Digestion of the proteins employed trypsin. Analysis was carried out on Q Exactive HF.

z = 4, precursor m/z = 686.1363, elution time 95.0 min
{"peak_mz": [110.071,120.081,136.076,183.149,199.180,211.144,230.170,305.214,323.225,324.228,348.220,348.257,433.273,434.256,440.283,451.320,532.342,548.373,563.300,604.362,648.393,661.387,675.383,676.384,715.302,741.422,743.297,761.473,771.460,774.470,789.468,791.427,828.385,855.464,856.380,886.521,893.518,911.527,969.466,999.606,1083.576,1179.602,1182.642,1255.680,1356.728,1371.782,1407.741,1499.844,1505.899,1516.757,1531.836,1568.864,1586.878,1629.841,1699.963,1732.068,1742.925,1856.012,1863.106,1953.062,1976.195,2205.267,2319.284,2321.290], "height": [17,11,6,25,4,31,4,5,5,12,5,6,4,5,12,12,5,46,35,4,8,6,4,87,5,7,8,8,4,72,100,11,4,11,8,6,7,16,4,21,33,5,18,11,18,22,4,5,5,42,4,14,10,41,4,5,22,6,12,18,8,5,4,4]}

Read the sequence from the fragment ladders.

The neutral mass calculated from the precursor m/z 686.1363 and charge 4+ is 2740.516 Da.

y series | from C-terminus | start H2O + H+ (19.018):
y1 451.320: +432.302 = K(+304.21)
y2 548.373: +97.053 = P
y4 774.470: +226.097 = a mass that would fit E + P
y5 911.527: +137.057 = H
y(n) 1255.680: +344.153 = a gap, left open
y(n) 1356.728: +101.048 = T
y(n) 1516.757: +160.029 = C(+57.02)
y(n) 1629.841: +113.084 = L/I
y(n) 1742.925: +113.084 = L/I
y(n) 1856.012: +113.087 = L/I
y(n) 1953.062: +97.050 = P
The whole peptide (MH+) lies 788.46 above the last y ion, matching a gap, left open

b series, N-terminal end first, starting from the mass of a proton (1.007):
b1 434.256: +433.249 = E with the terminal +304.21
b2 563.300: +129.044 = E
b3 676.384: +113.084 = L/I
b4 789.468: +113.084 = L/I
b5 886.521: +97.053 = P
b6 999.606: +113.085 = L/I

That gives (+304.21)-EELLPLLLC(+57.02)T<gap 344.153>H<gap 226.097>PK(+304.21); these steps do not settle the rest. Each L may be isoleucine.

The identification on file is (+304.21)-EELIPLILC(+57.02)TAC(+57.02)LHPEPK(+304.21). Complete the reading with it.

344.153 = AC(+57.02)L (calculated 344.152)
226.097 = PE (calculated 226.095)
Peptide mass: 2740.515 Da (calculated).

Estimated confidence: almost certain
Labelled peaks: {"110.07": "Imm-H", "183.15": "int. IP-CO", "211.14": "int. IP", "305.21": "whole tag", "324.23": "int. LIP", "434.26": "b1+", "451.32": "y1+", "548.37": "y2+", "563.30": "b2+", "648.39": "a3+", "676.38": "b3+", "761.47": "a4+", "771.46": "b4-H2O+", "774.47": "y4+", "789.47": "b4+", "886.52": "b5+", "893.52": "y5-H2O+", "911.53": "y5+", "999.61": "b6+", "1255.68": "y8+", "1356.73": "y9+", "1516.76": "y10+", "1629.84": "y11+", "1742.93": "y12+", "1856.01": "y13+", "1953.06": "y14+"}